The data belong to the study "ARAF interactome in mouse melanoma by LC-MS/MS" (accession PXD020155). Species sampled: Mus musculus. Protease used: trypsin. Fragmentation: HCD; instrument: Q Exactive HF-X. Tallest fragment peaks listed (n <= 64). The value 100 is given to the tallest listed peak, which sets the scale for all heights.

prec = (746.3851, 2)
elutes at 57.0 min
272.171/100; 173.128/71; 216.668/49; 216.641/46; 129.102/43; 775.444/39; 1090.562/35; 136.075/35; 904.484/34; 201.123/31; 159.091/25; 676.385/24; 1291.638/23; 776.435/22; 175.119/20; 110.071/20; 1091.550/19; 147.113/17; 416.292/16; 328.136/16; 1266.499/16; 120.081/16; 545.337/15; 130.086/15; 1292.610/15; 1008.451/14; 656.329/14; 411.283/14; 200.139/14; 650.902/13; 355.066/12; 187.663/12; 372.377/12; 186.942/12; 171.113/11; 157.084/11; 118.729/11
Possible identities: {"SISNWEVMERLK": 0.99}
Mods: none
Formula: C65H106N18O20S
Precursor error: +0.3 ppm
Explained intensity: 43%
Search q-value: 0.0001
Protein: A-kinase anchoring protein 17A (Akap17a, A0AAA9WW07)
Protein positions: 45-56
Neutral mass: 1490.756 Da
Residues the ladder does not order: S1-I2, S3-N4, R10-L11
Peak identities:
147.113  y1
416.292  y3
545.337  y4
676.385  y5
775.444  y6
904.484  y7
1090.562  y8
1291.638  y10
201.123  b2
129.102  y1-H2O
130.086  y1-NH3
173.128  a2
159.091  imm W